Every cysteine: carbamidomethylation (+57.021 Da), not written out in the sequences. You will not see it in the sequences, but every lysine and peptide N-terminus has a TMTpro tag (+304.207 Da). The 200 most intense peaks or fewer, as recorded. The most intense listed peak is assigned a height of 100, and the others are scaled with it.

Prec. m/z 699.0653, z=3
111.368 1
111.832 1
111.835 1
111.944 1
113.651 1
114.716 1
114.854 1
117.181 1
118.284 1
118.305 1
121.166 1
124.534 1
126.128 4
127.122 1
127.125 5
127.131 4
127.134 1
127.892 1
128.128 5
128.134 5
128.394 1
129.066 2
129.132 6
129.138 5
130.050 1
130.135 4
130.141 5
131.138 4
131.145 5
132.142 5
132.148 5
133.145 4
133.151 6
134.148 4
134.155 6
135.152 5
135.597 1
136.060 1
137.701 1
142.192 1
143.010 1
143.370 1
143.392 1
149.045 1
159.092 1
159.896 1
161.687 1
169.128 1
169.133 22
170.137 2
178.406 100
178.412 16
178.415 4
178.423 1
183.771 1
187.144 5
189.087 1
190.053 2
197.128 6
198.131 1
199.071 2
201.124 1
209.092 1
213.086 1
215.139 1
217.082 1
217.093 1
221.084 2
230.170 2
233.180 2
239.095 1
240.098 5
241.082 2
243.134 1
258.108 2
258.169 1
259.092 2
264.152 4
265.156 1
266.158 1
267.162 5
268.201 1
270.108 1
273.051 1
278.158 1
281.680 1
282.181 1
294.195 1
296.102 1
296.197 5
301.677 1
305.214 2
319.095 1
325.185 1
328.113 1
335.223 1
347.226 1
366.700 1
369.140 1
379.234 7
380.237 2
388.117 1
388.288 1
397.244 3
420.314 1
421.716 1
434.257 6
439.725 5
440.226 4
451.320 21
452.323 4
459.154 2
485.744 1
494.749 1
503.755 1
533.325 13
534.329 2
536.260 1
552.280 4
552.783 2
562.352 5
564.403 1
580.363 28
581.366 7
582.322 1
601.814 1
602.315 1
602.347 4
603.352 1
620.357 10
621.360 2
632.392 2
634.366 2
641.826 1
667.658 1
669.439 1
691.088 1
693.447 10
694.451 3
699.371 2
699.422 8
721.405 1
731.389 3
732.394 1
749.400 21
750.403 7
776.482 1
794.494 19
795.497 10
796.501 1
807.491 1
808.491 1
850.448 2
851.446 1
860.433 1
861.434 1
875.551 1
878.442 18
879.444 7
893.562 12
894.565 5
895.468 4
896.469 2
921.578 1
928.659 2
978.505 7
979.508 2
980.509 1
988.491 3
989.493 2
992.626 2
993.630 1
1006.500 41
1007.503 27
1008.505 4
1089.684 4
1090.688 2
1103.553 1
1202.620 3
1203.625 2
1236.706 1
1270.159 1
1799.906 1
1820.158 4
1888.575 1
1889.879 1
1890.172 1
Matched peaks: y1+ 451.320, y2+ 580.363, y3+ 693.447, y3++ 347.226, y4+ 794.494, y5+ 893.562, y6+ 992.626, y7+ 1089.684, b1+ 434.257, b2+ 533.325, b3+ 620.357, b4+ 749.400, b5+ 878.442, b6+ 1006.500, b7+ 1103.553, b8+ 1202.620, y2-H2O+ 562.352, y2-H2O++ 281.680, y4-H2O+ 776.482, y5-H2O+ 875.551, b3-H2O+ 602.347, b4-H2O+ 731.389, b5-H2O+ 860.433, b6-H2O+ 988.491, a4+ 721.405, a5+ 850.448, a6+ 978.505, internal PV-CO 169.133, internal TL-CO 187.144, internal SE-CO 189.087, internal PV 197.128, internal SE-H2O 199.071, internal VT 201.124, internal TL 215.139, internal SE 217.082, internal EQ-H2O 240.098, internal EE-H2O 241.082, internal LE 243.134, internal EQ 258.108, internal EE 259.092, internal PVV 296.197, internal QPV 325.185, internal PVVT 397.244, intact tag 305.214, tag reporter 126.128, tag reporter 127.122, tag reporter 127.125, tag reporter 127.131, tag reporter 127.134, tag reporter 128.128, tag reporter 128.134, tag reporter 129.132, tag reporter 129.138, tag reporter 130.135, tag reporter 130.141, tag reporter 131.138, tag reporter 131.145, tag reporter 132.142, tag reporter 132.148, tag reporter 133.145, tag reporter 133.151, tag reporter 134.148, tag reporter 134.155, tag reporter 135.152, internal PV-CO isotope 170.137, internal PV isotope 198.131, y1+ isotope 452.323, b2+ isotope 534.329, y2+ isotope 581.366, b3-H2O+ isotope 603.352, b3+ isotope 621.360, y3+ isotope 694.451, b4-H2O+ isotope 732.394, b4+ isotope 750.403, y4+ isotope 795.497, y4+ 2nd isotope 796.501, a5+ isotope 851.446, b5-H2O+ isotope 861.434, b5+ isotope 879.444, y5+ isotope 894.565, a6+ isotope 979.508, a6+ 2nd isotope 980.509, b6-H2O+ isotope 989.493, y6+ isotope 993.630, b6+ isotope 1007.503, b6+ 2nd isotope 1008.505, y7+ isotope 1090.688, b8+ isotope 1203.625
Suggested sequence: EVSEEQPVVTLEK, probability 0.99
Modified residues: only the fixed ones
Formula: C80[13C]14H157N17[15N]4O31
Error: +1.7 ppm
Matched intensity: 66%
Bond coverage: 12 of 12
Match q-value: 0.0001
Precursor neutral mass: 2094.174 Da

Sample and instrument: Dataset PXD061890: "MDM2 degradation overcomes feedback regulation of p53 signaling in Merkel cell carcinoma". Material from Homo sapiens was analysed. Peptides were produced with trypsin as the protease. Fragmentation was carried out by HCD, with Orbitrap Fusion Lumos as the instrument.